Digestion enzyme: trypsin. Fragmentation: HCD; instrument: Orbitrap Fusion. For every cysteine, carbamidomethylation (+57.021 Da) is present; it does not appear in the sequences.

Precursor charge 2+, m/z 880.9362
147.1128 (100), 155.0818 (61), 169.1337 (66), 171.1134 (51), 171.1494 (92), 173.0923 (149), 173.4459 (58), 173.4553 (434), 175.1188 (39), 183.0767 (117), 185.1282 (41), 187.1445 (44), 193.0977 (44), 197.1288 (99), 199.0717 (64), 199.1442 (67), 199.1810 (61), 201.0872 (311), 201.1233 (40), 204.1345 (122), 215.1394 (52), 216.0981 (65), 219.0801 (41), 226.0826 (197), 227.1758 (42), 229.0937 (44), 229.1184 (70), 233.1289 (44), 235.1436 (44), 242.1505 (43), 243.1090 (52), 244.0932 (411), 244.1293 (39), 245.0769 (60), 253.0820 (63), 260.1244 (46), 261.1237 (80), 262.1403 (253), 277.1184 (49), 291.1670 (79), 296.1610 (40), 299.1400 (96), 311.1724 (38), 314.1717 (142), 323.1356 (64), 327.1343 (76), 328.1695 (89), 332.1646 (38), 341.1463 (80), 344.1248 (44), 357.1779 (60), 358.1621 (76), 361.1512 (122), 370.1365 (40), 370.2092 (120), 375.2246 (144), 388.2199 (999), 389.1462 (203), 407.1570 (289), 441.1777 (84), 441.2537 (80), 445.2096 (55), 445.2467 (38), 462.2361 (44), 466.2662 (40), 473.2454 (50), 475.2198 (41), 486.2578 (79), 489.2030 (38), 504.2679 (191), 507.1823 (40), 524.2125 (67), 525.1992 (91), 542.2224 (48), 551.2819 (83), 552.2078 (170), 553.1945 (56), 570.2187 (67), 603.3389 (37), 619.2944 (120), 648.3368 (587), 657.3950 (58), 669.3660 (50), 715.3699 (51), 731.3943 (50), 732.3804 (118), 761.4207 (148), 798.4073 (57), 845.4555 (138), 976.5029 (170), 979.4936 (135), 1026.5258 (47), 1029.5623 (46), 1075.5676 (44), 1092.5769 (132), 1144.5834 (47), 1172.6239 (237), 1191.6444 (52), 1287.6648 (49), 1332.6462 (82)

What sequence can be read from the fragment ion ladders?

Precursor m/z 880.9362 at 2+ works out to 1759.858 Da neutral mass.

y fragments, read from the C-terminus, starting with one water and one proton (19.018):
y1 147.1128: +128.0950 = K
y2 204.1345: +57.0217 = G
y3 291.1670: +87.0325 = S
y4 388.2199: +97.0529 = P
y5 551.2819: +163.0620 = Y
y6 648.3368: +97.0549 = P
y7 761.4207: +113.0839 = L/I
y9 979.4936: +218.0729 = maybe A + M(+15.99), or M + S; order not shown
y10 1092.5769: +113.0833 = L/I
y11 1191.6444: +99.0675 = V
From: last y ion; to: whole peptide (MH+); difference: 569.22 = a stretch that the mass alone does not identify

b series, read from the N-terminus, starting from a proton (1.007):
b2 244.0932: +243.0859 = maybe D + Q, or E + N, or G + W; order not shown
b3 407.1570: +163.0638 = Y
b4 570.2187: +163.0617 = Y

Result: <gap 243.0859>YYVL<gap 218.0729>LPYPSGK, incomplete where a mass is shown. Mass does not tell L from I, so L stands for either.

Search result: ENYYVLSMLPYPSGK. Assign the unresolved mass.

EN accounts for the 243.0859 gap (calc. 243.086).
SM accounts for the 218.0729 gap (calc. 218.073).
The peptide's calculated mass is 1759.849 Da.

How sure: 99%
Assignments:
y_4	388.22
y_6	648.34
b_2	244.09
b_3	407.16
b_3-H2O	389.15
b_2-H2O	226.08
b_4-H2O	552.21
y_7	761.42
y_9	979.49
y_10	1092.58
y_2	204.13
y_4-H2O	370.21
y_1	147.11
internal NYY	441.18
y_5	551.28
y_3	291.17
b_4	570.22
a_2	216.10
b_4-NH3	553.19
internal PYPS	445.21
y_11	1191.64
a_4	542.22
internal LSM	332.16
internal LSML	445.25
Another precursor seems to contribute: EALLGMDALNQVEIDK (2+), giving b_2 201.09, y_2 262.14, b_3 314.17, y_3 375.22, y_4 504.27, y_5 603.34, y_6 731.39, y_9 1029.56, y_10 1144.58, y_12 1332.65